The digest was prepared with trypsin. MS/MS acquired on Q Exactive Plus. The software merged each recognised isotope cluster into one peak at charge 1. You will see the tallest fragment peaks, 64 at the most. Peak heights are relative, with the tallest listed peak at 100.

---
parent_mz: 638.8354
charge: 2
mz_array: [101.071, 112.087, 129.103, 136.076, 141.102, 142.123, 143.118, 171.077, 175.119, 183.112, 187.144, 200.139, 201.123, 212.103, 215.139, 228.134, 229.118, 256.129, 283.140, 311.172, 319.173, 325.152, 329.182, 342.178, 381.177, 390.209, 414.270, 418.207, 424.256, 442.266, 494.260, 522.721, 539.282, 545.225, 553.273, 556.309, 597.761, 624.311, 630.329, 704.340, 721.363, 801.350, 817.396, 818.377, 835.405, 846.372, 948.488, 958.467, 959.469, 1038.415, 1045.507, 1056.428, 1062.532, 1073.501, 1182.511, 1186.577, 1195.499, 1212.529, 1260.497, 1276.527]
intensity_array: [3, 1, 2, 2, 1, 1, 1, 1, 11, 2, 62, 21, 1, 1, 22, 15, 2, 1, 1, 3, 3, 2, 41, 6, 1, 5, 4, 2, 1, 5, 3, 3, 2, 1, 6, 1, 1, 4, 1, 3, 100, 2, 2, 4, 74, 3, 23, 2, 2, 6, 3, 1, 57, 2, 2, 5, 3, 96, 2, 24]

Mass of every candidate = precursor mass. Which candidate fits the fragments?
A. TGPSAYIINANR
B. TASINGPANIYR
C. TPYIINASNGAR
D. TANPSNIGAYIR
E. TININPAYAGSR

Answer: E

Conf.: high
Matched peaks: 112.087 is Imm-R-NH3, 136.076 is Imm-Y, 175.119 is y1, 187.144 is a2, 200.139 is internal IN-CO, 212.103 is internal NP, 215.139 is b2, 228.134 is internal IN, 283.140 is internal NPA, 311.172 is b3-H2O, 319.173 is y3, 329.182 is b3, 342.178 is internal NIN, 390.209 is y4, 414.270 is a4, 418.207 is y8²⁺, 424.256 is b4-H2O, 442.266 is b4, 539.282 is b5-NH3, 553.273 is y5, 556.309 is b5, 624.311 is y6, 704.340 is y7-NH3, 721.363 is y7, 817.396 is y8-H2O, 818.377 is y8-NH3, 835.405 is y8, 948.488 is y9, 1045.507 is y10-NH3, 1062.532 is y10